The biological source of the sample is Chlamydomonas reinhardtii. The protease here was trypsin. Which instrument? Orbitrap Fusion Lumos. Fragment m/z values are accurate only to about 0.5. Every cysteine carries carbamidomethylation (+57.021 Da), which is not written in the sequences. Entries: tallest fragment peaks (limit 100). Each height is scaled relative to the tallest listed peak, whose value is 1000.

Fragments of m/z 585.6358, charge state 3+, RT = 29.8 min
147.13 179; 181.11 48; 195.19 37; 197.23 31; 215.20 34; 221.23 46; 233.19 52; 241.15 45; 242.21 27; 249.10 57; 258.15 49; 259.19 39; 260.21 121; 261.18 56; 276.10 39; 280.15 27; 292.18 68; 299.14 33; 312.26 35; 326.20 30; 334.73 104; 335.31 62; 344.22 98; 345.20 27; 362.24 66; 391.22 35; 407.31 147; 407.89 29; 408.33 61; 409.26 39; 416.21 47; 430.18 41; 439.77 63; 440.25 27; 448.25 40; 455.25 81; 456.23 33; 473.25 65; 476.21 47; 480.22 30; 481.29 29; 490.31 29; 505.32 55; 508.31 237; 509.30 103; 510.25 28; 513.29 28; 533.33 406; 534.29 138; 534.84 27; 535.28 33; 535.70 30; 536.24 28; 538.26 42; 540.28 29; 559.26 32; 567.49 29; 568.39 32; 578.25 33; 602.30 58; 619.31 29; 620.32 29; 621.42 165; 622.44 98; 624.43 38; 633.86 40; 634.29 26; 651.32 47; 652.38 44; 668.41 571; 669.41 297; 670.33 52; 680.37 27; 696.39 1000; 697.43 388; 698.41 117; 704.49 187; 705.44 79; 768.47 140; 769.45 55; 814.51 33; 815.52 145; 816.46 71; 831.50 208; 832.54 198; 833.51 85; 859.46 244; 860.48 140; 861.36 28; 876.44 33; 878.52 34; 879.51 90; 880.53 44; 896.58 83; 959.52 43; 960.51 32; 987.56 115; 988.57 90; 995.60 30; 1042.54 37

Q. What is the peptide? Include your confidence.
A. TRAFGYYQM[Oxidation]ITFLK
Assignment confidence: 0.99

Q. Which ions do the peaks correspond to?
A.
m/z 147.13: y1
m/z 241.15: b2-NH3
m/z 258.15: b2
m/z 260.21: y2
m/z 407.31: y3
m/z 476.21: b4
m/z 490.31: y4-H2O
m/z 508.31: y4
m/z 509.30: y4 isotope
m/z 533.33: b5
m/z 534.29: b5 isotope
m/z 621.42: y5
m/z 668.41: a6
m/z 696.39: b6
m/z 697.43: b6 isotope
m/z 768.47: y6
m/z 769.45: y6 isotope
m/z 859.46: b7
m/z 860.48: b7 isotope
m/z 879.51: y7-NH3
m/z 880.53: y7-NH3 isotope
m/z 896.58: y7
m/z 987.56: b8
m/z 988.57: b8 isotope

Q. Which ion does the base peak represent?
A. At m/z 696.39 the ion is b6, which denotes the first 6 residues (TRAFGY), charge 1+.

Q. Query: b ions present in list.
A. b2, b4, b5, b6, b7 and b8.

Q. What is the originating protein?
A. Small ribosomal subunit protein uS3c (rps3, Q08365), residues 392 to 405.

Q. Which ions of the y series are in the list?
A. y1, y2, y3, y4, y5, y6 and y7.